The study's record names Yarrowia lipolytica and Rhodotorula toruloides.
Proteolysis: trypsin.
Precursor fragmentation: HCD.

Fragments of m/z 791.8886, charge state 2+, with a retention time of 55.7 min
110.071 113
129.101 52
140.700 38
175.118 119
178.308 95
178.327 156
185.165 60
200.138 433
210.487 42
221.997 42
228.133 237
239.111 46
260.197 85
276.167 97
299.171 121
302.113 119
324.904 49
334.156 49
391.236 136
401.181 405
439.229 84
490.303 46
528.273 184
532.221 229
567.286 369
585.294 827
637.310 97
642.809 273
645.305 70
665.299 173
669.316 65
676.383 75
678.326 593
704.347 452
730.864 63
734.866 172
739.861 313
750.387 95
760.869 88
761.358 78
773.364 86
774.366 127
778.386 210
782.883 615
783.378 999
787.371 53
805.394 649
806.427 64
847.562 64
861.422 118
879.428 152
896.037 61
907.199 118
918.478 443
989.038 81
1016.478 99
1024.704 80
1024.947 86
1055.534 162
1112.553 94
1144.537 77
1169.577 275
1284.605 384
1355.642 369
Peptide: NLADGGHLTHGAYTR, probability 0.99
Precursor mass error: -1.4 ppm
Cleavages seen: 13 of 14
Protein's organism: Rhodotorula toruloides
Observed mass: 1581.763 Da
Cleavage: one end was not made by the enzyme
Residues the ladder does not order: G11-A12
Explained peaks: 175.118 y1, 276.167 y2, 439.229 y3, 567.286 y5, 704.347 y6, 805.394 y7, 918.478 y8, 1055.534 y9, 528.273 y9 2+, 1112.553 y10, 1169.577 y11, 585.294 y11 2+, 1284.605 y12, 642.809 y12 2+, 1355.642 y13, 678.326 y13 2+, 734.866 y14 2+, 228.133 b2, 299.171 b3, 665.299 b7, 778.386 b8, 879.428 b9, 1016.478 b10, 1144.537 b12, 669.316 y13-H2O 2+, 761.358 b8-NH3, 861.422 b9-H2O, 645.305 b13-H2O 2+, 200.138 a2, 750.387 a8, 782.883 p-H2O 2+, 783.378 p-NH3 2+, 239.111 int TH, 110.071 imm. H